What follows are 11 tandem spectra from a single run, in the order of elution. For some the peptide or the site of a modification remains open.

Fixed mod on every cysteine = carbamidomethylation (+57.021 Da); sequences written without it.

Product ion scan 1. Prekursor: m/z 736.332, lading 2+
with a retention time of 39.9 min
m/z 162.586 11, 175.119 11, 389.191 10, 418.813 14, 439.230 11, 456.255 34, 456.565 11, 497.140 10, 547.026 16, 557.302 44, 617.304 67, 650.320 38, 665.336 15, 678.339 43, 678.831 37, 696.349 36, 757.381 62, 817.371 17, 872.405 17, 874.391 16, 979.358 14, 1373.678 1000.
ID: RYS(ph)LDAETPPSR [99%]
Identified fragments:
m/z 162.586 11 (?), 175.119 11 (y1), 389.191 10 (b3-H3PO4), 418.813 14 (?), 439.230 11 (y4-NH3), 456.255 34 (y4), 456.565 11 (?), 497.140 10 (?), 547.026 16 (?), 557.302 44 (y5), 617.304 67 (b5-H3PO4), 650.320 38 (?), 665.336 15 (?), 678.339 43 (?), 678.831 37 (?), 696.349 36 (?), 757.381 62 (y7), 817.371 17 (?), 872.405 17 (y8), 874.391 16 (?), 979.358 14 (?), 1373.678 1000 (?).

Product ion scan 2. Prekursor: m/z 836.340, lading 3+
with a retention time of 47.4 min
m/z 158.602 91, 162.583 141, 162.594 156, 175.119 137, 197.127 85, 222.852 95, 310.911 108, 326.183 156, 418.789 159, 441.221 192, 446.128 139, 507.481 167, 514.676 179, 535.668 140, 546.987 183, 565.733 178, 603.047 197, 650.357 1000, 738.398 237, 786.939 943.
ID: VPTGDTS(ph)PCGTEEDQDSPLHER [40%]; VPTGDTSPCGT(ph)EEDQDSPLHER [5%]; VPTGDTSPCGTEEDQDS(ph)PLHER [5%]; VPTGDT(ph)SPCGTEEDQDSPLHER [5%]
The doubt is over which residue is modified.
Identified fragments (first sequence):
m/z 158.602 91 (?), 162.583 141 (?), 162.594 156 (?), 175.119 137 (y1), 197.127 85 (b2), 222.852 95 (?), 310.911 108 (?), 326.183 156 (y5²⁺), 418.789 159 (?), 441.221 192 (y3), 446.128 139 (?), 507.481 167 (?), 514.676 179 (?), 535.668 140 (?), 546.987 183 (?), 565.733 178 (?), 603.047 197 (?), 650.357 1000 (?), 738.398 237 (y6), 786.939 943 (?).

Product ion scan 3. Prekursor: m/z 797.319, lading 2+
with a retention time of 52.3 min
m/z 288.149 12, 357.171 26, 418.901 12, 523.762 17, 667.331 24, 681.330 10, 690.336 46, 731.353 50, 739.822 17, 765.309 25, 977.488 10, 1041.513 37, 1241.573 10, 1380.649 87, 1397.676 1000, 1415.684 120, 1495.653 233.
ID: RMS(ph)GGPVPS(ph)ASMTR [25%]; RMS(ph)GGPVPSAS(ph)MTR [20%]; RMS(ph)GGPVPSASMT(ph)R [10%]
The doubt is over which residue is modified.
Identified fragments (first sequence):
m/z 288.149 12 (b2), 357.171 26 (b3-H3PO4), 418.901 12 (?), 523.762 17 (?), 667.331 24 (b7-H3PO4), 681.330 10 (?), 690.336 46 (?), 731.353 50 (y7-H3PO4), 739.822 17 (?), 765.309 25 (b7), 977.488 10 (?), 1041.513 37 (y11-H3PO4), 1241.573 10 (?), 1380.649 87 (?), 1397.676 1000 (?), 1415.684 120 (?), 1495.653 233 (?).

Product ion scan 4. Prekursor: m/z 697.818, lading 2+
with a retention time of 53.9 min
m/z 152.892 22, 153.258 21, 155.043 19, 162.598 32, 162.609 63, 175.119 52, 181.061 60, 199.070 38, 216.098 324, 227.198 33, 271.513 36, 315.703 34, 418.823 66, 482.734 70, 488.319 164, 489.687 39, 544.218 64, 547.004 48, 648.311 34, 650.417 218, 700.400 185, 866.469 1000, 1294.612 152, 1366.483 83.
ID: SQNTPS(ph)PDTVIR [90%]
Identified fragments:
m/z 152.892 22 (?), 153.258 21 (?), 155.043 19 (?), 162.598 32 (?), 162.609 63 (?), 175.119 52 (y1), 181.061 60 (?), 199.070 38 (b2-NH3), 216.098 324 (b2), 227.198 33 (?), 271.513 36 (?), 315.703 34 (?), 418.823 66 (?), 482.734 70 (y8²⁺), 488.319 164 (y4), 489.687 39 (?), 544.218 64 (?), 547.004 48 (?), 648.311 34 (?), 650.417 218 (?), 700.400 185 (y6), 866.469 1000 (y8-H3PO4), 1294.612 152 (?), 1366.483 83 (?).

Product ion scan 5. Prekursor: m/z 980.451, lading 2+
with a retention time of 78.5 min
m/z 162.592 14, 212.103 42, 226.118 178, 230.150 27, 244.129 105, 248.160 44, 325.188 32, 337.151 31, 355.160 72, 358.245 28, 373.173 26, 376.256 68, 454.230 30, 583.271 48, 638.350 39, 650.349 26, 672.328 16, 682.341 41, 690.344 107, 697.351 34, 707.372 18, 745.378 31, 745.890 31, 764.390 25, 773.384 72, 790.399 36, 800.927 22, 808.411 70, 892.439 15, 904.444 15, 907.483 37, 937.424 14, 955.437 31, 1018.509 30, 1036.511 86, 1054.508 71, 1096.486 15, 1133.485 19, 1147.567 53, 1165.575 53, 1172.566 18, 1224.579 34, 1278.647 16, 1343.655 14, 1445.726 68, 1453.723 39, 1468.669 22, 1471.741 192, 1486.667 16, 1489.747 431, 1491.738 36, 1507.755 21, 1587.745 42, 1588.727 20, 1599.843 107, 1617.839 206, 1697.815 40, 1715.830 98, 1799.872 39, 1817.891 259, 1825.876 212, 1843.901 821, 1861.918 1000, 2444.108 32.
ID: (ac)-SDKPNLEEVTS(ph)FDKTK [90%]; (ac)-SDKPNLEEVT(ph)SFDKTK [5%]
The doubt is over which residue is modified.
Identified fragments (first sequence):
m/z 162.592 14 (?), 212.103 42 (?), 226.118 178 (?), 230.150 27 (y2-H2O), 244.129 105 (?), 248.160 44 (y2), 325.188 32 (int. PNL), 337.151 31 (?), 355.160 72 (b3-H2O), 358.245 28 (y3-H2O), 373.173 26 (b3), 376.256 68 (y3), 454.230 30 (int. PNLE), 583.271 48 (int. PNLEE), 638.350 39 (y5), 650.349 26 (?), 672.328 16 (?), 682.341 41 (int. PNLEEV), 690.344 107 (?), 697.351 34 (b6), 707.372 18 (y6-H3PO4), 745.378 31 (y13-H3PO4²⁺), 745.890 31 (?), 764.390 25 (?), 773.384 72 (?), 790.399 36 (?), 800.927 22 (?), 808.411 70 (y7-H3PO4), 892.439 15 (?), 904.444 15 (?), 907.483 37 (y8-H3PO4), 937.424 14 (b8-H2O), 955.437 31 (b8), 1018.509 30 (?), 1036.511 86 (?), 1054.508 71 (b9), 1096.486 15 (?), 1133.485 19 (?), 1147.567 53 (?), 1165.575 53 (y10-H3PO4), 1172.566 18 (?), 1224.579 34 (b11-H3PO4), 1278.647 16 (y11-H3PO4), 1343.655 14 (?), 1445.726 68 (?), 1453.723 39 (?), 1468.669 22 (?), 1471.741 192 (?), 1486.667 16 (b13-H3PO4), 1489.747 431 (y13-H3PO4), 1491.738 36 (?), 1507.755 21 (?), 1587.745 42 (y13), 1588.727 20 (?), 1599.843 107 (?), 1617.839 206 (y14-H3PO4), 1697.815 40 (y14-H2O), 1715.830 98 (y14), 1799.872 39 (?), 1817.891 259 (?), 1825.876 212 (?), 1843.901 821 (?), 1861.918 1000 (?), 2444.108 32 (?).

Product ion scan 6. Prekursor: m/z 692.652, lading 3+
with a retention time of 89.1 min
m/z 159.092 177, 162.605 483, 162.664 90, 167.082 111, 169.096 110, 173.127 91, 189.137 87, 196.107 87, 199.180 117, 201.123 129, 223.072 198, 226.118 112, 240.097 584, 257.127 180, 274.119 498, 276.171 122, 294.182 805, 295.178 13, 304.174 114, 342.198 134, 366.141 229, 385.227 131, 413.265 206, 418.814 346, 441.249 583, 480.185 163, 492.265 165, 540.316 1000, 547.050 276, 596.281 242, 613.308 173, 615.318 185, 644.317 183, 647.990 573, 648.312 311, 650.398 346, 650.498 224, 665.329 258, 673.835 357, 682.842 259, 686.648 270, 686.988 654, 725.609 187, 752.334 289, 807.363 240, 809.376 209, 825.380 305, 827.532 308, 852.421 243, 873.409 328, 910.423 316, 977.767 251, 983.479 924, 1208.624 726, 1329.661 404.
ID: QQGNSVSS(ph)PKDNVDVFFK [65%]; QQGNSVS(ph)SPKDNVDVFFK [15%]
The doubt is over which residue is modified.
Identified fragments (first sequence):
m/z 159.092 177 (?), 162.605 483 (?), 162.664 90 (?), 167.082 111 (?), 169.096 110 (?), 173.127 91 (?), 189.137 87 (?), 196.107 87 (?), 199.180 117 (?), 201.123 129 (?), 223.072 198 (?), 226.118 112 (?), 240.097 584 (b2-NH3), 257.127 180 (b2), 274.119 498 (?), 276.171 122 (y2-H2O), 294.182 805 (y2), 295.178 13 (?), 304.174 114 (?), 342.198 134 (?), 366.141 229 (?), 385.227 131 (?), 413.265 206 (?), 418.814 346 (?), 441.249 583 (y3), 480.185 163 (int. SS(ph)PK), 492.265 165 (?), 540.316 1000 (y4), 547.050 276 (?), 596.281 242 (b6-H2O), 613.308 173 (?), 615.318 185 (?), 644.317 183 (?), 647.990 573 (?), 648.312 311 (?), 650.398 346 (?), 650.498 224 (?), 665.329 258 (?), 673.835 357 (?), 682.842 259 (y12-H3PO4²⁺), 686.648 270 (precursor-H2O³⁺), 686.988 654 (precursor-NH3³⁺), 725.609 187 (?), 752.334 289 (?), 807.363 240 (?), 809.376 209 (?), 825.380 305 (?), 827.532 308 (?), 852.421 243 (?), 873.409 328 (?), 910.423 316 (y16²⁺), 977.767 251 (?), 983.479 924 (y8), 1208.624 726 (y10), 1329.661 404 (?).

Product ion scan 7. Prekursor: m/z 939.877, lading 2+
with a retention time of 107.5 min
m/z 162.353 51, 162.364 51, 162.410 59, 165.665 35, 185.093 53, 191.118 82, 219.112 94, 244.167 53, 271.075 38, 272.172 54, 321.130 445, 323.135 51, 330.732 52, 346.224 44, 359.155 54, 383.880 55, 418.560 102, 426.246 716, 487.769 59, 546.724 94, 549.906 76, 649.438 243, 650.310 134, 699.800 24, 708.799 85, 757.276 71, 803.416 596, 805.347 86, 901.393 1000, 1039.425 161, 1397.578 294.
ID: FAFPSSSSS(ph)PPNS(ph)PGPR [25%]; FAFPS(ph)SSSSPPNS(ph)PGPR [25%]; FAFPSSS(ph)SSPPNS(ph)PGPR [20%]; FAFPSS(ph)SSSPPNS(ph)PGPR [20%]
The doubt is over which residue is modified.
Identified fragments (first sequence):
m/z 162.353 51 (?), 162.364 51 (?), 162.410 59 (?), 165.665 35 (?), 185.093 53 (int. PS), 191.118 82 (a2), 219.112 94 (b2), 244.167 53 (?), 271.075 38 (?), 272.172 54 (y2), 321.130 445 (?), 323.135 51 (?), 330.732 52 (?), 346.224 44 (?), 359.155 54 (int. PSSS), 383.880 55 (?), 418.560 102 (?), 426.246 716 (y4), 487.769 59 (?), 546.724 94 (?), 549.906 76 (?), 649.438 243 (?), 650.310 134 (?), 699.800 24 (?), 708.799 85 (?), 757.276 71 (?), 803.416 596 (y8-H3PO4), 805.347 86 (?), 901.393 1000 (y8), 1039.425 161 (?), 1397.578 294 (?).

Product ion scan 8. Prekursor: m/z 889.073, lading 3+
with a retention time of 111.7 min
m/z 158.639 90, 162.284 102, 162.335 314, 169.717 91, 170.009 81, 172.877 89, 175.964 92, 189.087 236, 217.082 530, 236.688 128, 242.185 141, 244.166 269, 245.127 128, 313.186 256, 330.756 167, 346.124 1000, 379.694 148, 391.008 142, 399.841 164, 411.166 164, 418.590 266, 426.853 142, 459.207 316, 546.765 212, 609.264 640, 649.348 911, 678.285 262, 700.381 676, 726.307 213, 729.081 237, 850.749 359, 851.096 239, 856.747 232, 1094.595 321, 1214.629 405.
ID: SEELKLGLETNPFTDSKS(ph)PTS(ph)PK [75%]; SEELKLGLETNPFTDS(ph)KSPTS(ph)PK [5%]
The doubt is over which residue is modified.
Identified fragments (first sequence):
m/z 158.639 90 (?), 162.284 102 (?), 162.335 314 (?), 169.717 91 (?), 170.009 81 (?), 172.877 89 (?), 175.964 92 (?), 189.087 236 (a2), 217.082 530 (b2), 236.688 128 (?), 242.185 141 (int. LK), 244.166 269 (y2), 245.127 128 (int. PF), 313.186 256 (y3-H3PO4), 330.756 167 (?), 346.124 1000 (b3), 379.694 148 (?), 391.008 142 (?), 399.841 164 (?), 411.166 164 (y3), 418.590 266 (?), 426.853 142 (?), 459.207 316 (b4), 546.765 212 (?), 609.264 640 (y5), 649.348 911 (?), 678.285 262 (y6-H3PO4), 700.381 676 (b6), 726.307 213 (y12²⁺), 729.081 237 (?), 850.749 359 (?), 851.096 239 (?), 856.747 232 (?), 1094.595 321 (?), 1214.629 405 (b11).

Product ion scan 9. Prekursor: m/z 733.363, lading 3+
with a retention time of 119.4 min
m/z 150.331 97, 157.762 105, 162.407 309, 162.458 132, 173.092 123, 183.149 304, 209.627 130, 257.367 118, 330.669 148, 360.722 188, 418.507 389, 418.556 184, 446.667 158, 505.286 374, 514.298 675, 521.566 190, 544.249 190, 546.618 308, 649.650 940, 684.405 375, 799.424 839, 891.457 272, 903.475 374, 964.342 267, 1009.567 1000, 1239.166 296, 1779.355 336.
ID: AEPKS(ph)PDLDGVPLDGIPLER [60%]
Identified fragments:
m/z 150.331 97 (?), 157.762 105 (?), 162.407 309 (?), 162.458 132 (?), 173.092 123 (a2), 183.149 304 (?), 209.627 130 (?), 257.367 118 (?), 330.669 148 (?), 360.722 188 (?), 418.507 389 (?), 418.556 184 (?), 446.667 158 (?), 505.286 374 (y9²⁺), 514.298 675 (y4), 521.566 190 (?), 544.249 190 (?), 546.618 308 (?), 649.650 940 (?), 684.405 375 (y6), 799.424 839 (y7), 891.457 272 (?), 903.475 374 (?), 964.342 267 (?), 1009.567 1000 (y9), 1239.166 296 (?), 1779.355 336 (?).

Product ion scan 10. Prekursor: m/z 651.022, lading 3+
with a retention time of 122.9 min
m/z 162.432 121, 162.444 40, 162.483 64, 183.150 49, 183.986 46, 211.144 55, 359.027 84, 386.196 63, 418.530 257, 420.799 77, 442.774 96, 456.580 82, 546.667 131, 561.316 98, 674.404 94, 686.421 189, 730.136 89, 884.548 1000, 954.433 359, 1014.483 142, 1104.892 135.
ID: KTS(ph)ITTGANIPIITELAK [20%]; KTSIT(ph)TGANIPIITELAK [15%]; KTSITT(ph)GANIPIITELAK [15%]; KT(ph)SITTGANIPIITELAK [10%]
The doubt is over which residue is modified.
Identified fragments (first sequence):
m/z 162.432 121 (?), 162.444 40 (?), 162.483 64 (?), 183.150 49 (?), 183.986 46 (?), 211.144 55 (int. IP), 359.027 84 (?), 386.196 63 (?), 418.530 257 (?), 420.799 77 (?), 442.774 96 (y8²⁺), 456.580 82 (?), 546.667 131 (?), 561.316 98 (y5), 674.404 94 (y6), 686.421 189 (?), 730.136 89 (?), 884.548 1000 (y8), 954.433 359 (b9), 1014.483 142 (?), 1104.892 135 (?).

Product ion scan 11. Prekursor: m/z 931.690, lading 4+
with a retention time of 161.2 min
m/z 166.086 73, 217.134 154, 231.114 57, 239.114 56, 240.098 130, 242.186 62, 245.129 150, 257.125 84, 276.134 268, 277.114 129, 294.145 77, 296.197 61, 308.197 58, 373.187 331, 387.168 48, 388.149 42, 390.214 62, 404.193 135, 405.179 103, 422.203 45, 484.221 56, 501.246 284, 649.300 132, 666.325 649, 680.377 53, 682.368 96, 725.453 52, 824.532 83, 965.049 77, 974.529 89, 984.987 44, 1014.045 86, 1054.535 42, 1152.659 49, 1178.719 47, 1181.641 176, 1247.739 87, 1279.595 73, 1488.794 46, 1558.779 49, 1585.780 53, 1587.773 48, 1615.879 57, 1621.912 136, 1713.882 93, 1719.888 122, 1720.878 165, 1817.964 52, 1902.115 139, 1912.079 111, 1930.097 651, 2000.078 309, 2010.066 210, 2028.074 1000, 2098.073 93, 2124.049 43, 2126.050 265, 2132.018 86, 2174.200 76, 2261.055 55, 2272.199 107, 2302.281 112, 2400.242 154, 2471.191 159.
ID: TELS(ph)PSFINPSPLEYFMNEEHPLEEEKPLAR [25%]; T(ph)ELSPSFINPSPLEYFMNEEHPLEEEKPLAR [15%]; TELSPSFINPS(ph)PLEYFMNEEHPLEEEKPLAR [10%]; TELSPS(ph)FINPSPLEYFMNEEHPLEEEKPLAR [10%]
The doubt is over which residue is modified.
Identified fragments (first sequence):
m/z 166.086 73 (?), 217.134 154 (?), 231.114 57 (?), 239.114 56 (?), 240.098 130 (?), 242.186 62 (?), 245.129 150 (?), 257.125 84 (?), 276.134 268 (?), 277.114 129 (?), 294.145 77 (?), 296.197 61 (?), 308.197 58 (?), 373.187 331 (?), 387.168 48 (?), 388.149 42 (?), 390.214 62 (?), 404.193 135 (?), 405.179 103 (?), 422.203 45 (?), 484.221 56 (?), 501.246 284 (?), 649.300 132 (?), 666.325 649 (?), 680.377 53 (?), 682.368 96 (?), 725.453 52 (?), 824.532 83 (?), 965.049 77 (?), 974.529 89 (?), 984.987 44 (y16²⁺), 1014.045 86 (?), 1054.535 42 (?), 1152.659 49 (?), 1178.719 47 (?), 1181.641 176 (y10), 1247.739 87 (?), 1279.595 73 (y21²⁺), 1488.794 46 (?), 1558.779 49 (y26²⁺), 1585.780 53 (?), 1587.773 48 (?), 1615.879 57 (?), 1621.912 136 (?), 1713.882 93 (?), 1719.888 122 (?), 1720.878 165 (?), 1817.964 52 (?), 1902.115 139 (?), 1912.079 111 (?), 1930.097 651 (?), 2000.078 309 (?), 2010.066 210 (?), 2028.074 1000 (?), 2098.073 93 (?), 2124.049 43 (?), 2126.050 265 (?), 2132.018 86 (y17), 2174.200 76 (?), 2261.055 55 (y18), 2272.199 107 (?), 2302.281 112 (?), 2400.242 154 (?), 2471.191 159 (y20).

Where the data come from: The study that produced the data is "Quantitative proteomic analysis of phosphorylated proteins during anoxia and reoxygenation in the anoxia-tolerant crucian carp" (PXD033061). Material from Carassius carassius was analysed. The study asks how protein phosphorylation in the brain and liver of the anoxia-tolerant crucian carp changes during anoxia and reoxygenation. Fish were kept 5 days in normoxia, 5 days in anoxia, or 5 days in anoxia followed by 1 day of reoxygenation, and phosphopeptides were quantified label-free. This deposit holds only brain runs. Sample details: material: brain; extract: phosphopeptides (TiO2 enrichment). The protein sample was treated with trypsin for digestion. Run on Q Exactive.